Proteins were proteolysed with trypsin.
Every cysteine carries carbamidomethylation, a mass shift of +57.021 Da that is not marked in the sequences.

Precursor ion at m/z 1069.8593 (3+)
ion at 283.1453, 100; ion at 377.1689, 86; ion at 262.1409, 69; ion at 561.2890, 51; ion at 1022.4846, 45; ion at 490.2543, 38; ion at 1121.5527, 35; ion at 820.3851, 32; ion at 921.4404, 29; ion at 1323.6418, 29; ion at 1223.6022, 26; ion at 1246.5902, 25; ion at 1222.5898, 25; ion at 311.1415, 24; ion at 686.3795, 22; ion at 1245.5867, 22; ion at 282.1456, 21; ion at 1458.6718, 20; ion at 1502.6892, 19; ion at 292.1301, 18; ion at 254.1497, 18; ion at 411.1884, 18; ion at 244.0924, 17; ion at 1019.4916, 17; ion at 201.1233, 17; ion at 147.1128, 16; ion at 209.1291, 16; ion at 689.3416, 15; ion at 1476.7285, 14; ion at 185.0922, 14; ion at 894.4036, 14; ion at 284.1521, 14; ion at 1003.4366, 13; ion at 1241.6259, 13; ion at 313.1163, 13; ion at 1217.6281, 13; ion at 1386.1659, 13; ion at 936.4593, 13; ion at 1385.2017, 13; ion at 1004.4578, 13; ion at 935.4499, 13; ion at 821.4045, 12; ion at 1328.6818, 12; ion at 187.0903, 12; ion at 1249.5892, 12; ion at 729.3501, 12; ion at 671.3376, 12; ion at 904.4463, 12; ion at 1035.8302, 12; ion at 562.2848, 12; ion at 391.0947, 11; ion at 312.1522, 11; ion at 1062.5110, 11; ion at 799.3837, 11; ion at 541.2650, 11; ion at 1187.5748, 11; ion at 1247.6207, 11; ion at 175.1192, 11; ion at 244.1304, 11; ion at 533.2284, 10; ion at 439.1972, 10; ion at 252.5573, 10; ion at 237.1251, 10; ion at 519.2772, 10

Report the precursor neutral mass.
3206.556 Da, obtained as 3 × (m/z − 1.00728).

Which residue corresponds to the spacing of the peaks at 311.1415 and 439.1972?
The interval measures 128.0557 and matches glutamine (Q), residue mass 128.0586.

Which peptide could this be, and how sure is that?
FYQDSSFLTRPDVTGAVTTVTTMQAIN(deam)DK
Confidence in the match: almost certain, 99%
Runners-up: none

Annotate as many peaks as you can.
mz,ion
283.1453,a(2)
377.1689,y(3)
262.1409,y(2)
561.2890,y(5)
1022.4846,y(9)
490.2543,y(4)
1121.5527,y(10)
820.3851,y(7)
921.4404,y(8)
1323.6418,y(12)
1223.6022,y(11) isotope
1246.5902,b(10) isotope
1222.5898,y(11)
311.1415,b(2)
1245.5867,b(10)
292.1301,internal YQ
244.0924,internal QD
201.1233,internal VT
147.1128,y(1)
689.3416,y(6)
1476.7285,y(14)-NH3
1385.2017,y(26)++
1004.4578,y(9)-H2O
729.3501,b(12)++
671.3376,y(6)-H2O
541.2650,internal PDVTGA
244.1304,y(2)-H2O
439.1972,b(3)

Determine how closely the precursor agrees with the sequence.
Taking 1069.8553 as the calculated m/z, the error equals +3.7 ppm.

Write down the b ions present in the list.
b2, b3, b10 and b12.

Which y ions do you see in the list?
y1, y2, y3, y4, y5, y6, y7, y8, y9, y10, y11, y12 and y26.